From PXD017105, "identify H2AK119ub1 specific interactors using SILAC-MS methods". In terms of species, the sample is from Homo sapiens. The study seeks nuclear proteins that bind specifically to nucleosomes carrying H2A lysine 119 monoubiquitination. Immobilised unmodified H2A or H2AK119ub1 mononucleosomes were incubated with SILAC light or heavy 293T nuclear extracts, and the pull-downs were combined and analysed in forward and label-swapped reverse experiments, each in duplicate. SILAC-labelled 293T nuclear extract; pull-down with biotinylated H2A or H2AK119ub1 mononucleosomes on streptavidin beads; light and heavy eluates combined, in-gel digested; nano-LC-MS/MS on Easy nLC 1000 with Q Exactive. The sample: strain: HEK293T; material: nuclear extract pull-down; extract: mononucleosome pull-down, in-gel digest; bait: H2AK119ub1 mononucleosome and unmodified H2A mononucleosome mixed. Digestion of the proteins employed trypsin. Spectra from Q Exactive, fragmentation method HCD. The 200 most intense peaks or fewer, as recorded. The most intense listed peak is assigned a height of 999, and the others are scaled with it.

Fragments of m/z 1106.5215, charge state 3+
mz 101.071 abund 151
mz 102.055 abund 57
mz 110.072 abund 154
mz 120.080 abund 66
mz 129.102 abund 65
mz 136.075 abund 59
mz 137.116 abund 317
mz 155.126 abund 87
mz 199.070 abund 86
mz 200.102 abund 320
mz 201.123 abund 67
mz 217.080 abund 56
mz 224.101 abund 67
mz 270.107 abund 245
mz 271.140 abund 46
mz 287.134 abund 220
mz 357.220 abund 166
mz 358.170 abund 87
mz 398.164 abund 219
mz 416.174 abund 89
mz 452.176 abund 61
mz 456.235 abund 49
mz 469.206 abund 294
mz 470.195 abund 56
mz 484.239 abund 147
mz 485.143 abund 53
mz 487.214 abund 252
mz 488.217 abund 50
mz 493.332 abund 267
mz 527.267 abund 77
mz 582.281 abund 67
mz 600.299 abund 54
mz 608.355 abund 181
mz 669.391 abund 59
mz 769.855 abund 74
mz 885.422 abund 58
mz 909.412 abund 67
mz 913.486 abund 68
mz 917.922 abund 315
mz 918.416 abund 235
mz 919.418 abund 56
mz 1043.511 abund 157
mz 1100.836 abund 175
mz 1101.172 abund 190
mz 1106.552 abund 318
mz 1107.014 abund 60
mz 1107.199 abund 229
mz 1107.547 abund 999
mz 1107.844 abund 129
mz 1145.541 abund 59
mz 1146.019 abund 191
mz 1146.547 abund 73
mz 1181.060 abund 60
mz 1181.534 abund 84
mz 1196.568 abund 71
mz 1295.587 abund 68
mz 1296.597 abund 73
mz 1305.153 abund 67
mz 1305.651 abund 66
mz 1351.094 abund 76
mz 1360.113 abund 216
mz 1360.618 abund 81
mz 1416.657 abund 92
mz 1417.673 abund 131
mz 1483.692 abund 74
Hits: {"ESAQAIEDLAGFK(+8)DPAAGHTEESMTDDK(+8)TTK(+8)": "90%"}
Molecular formula: C119[13C]18H217N31[15N]6O55S
Share of listed intensity explained: 57%
Protein match: Proliferation marker protein Ki-67 (MKI67, P46013)
Taxon: Homo sapiens
Observed mass: 3316.543 Da
Peak identities:
- Q immonium, 101.071
- a1, 102.055
- H immonium, 110.072
- F immonium, 120.080
- y1-H2O, 137.116
- y1, 155.126
- b2-H2O, 199.070
- int AQ, 200.102
- b2, 217.080
- b3-H2O, 270.107
- int AQA, 271.140
- int SAQ, 287.134
- y3, 357.220
- int SAQA, 358.170
- b4-H2O, 398.164
- b4, 416.174
- int GFK(+8)D, 456.235
- b5-H2O, 469.206
- b5-NH3, 470.195
- b5, 487.214
- b5 iso1, 488.217
- y4, 493.332
- b6-H2O, 582.281
- b6, 600.299
- y5, 608.355
- y13^2, 769.855
- y17-NH3^2, 909.412
- y17^2, 917.922
- y17^2 iso1, 918.416
- y19^2, 1043.511
- p-NH3^3, 1100.836
- p-NH3^3 iso1, 1101.172
- y21^2, 1145.541
- y22^2, 1181.060
- y25-NH3^2, 1351.094
- b14, 1483.692